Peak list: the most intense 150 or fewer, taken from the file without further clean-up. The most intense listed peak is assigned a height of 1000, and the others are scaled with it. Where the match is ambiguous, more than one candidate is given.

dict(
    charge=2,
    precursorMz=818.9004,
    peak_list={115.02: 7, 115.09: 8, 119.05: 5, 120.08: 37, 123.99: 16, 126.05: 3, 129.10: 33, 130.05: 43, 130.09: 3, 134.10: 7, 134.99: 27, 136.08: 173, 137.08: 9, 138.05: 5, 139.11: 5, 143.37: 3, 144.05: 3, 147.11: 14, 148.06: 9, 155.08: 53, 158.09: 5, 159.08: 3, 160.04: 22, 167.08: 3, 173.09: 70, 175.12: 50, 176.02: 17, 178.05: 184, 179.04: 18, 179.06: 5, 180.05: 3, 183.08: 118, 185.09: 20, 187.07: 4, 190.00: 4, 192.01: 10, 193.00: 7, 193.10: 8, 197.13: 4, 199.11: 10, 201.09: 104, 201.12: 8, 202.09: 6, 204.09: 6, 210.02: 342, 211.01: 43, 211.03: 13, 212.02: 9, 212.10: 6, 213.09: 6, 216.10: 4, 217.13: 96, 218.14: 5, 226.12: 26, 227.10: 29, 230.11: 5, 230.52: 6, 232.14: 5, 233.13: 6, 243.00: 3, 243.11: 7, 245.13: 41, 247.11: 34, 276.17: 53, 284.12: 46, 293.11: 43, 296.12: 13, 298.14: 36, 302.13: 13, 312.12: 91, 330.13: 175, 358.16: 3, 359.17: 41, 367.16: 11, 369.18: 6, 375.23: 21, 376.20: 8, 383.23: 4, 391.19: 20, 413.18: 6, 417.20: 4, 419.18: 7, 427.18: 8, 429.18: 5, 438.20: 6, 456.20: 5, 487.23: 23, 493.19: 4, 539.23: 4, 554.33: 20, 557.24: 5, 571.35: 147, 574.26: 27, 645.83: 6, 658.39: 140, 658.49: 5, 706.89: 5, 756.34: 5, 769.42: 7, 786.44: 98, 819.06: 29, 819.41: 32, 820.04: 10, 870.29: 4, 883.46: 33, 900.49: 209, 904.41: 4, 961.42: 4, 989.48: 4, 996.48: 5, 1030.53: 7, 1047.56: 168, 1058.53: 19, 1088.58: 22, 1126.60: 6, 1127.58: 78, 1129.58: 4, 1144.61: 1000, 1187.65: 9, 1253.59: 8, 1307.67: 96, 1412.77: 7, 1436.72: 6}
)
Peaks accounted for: 1144.61 (y10); 900.49 (y8); 330.13 (b3); 136.08 (imm Y); 1047.56 (y9); 571.35 (y5); 658.39 (y6); 183.08 (b2-18); 201.09 (b2); 786.44 (y7); 1307.67 (y11); 217.13 (int(PF-28)); 312.12 (b3-18); 1127.58 (y10-17); 173.09 (a2); 276.17 (y2); 175.12 (y1); 293.11 (int(EY)); 359.17 (int(PFN)); 245.13 (int(PF)); 120.08 (imm F); 883.46 (y8-17); 574.26 (int(PFNQS)); 487.23 (int(PFNQ)); 375.23 (y3); 554.33 (y5-17); 185.09 (int(SP)); 302.13 (a3); 137.08 (imm Y 13C); 201.12 (int(VT)); 769.42 (y7-17); 243.11 (int(NQ)); 1030.53 (y9-17); 1126.60 (y10-18); 202.09 (b2 13C); 1436.72 (y12); 218.14 (int(PF-28) 13C); 158.09 (y1-17); 383.23 (int(SPVV)); 493.19 (b4); 216.10 (int(QS)); 197.13 (int(PV)); 167.08 (int(SP-18))
Sequence: EAEYPFNQSPVVTR
Probability: 99%
Not ruled out: none found
Calculated mass: 1635.7893 Da | Precursor mass error: -1.9 ppm | Explained intensity: 69% | Backbone bonds with an ion: 11 of 13 | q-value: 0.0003 | Protein: Secreted Ly-6/uPAR-related protein 1 (SLURP1, P55000)

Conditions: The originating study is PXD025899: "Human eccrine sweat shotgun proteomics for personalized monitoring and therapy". In terms of species, the sample is from Homo sapiens. Conditions of this sample: material: eccrine sweat; clinical group: healthy. The proteins were cleaved with trypsin. The spectra were recorded on Q Exactive Plus. Note that fragments of known charge are reported as if singly charged.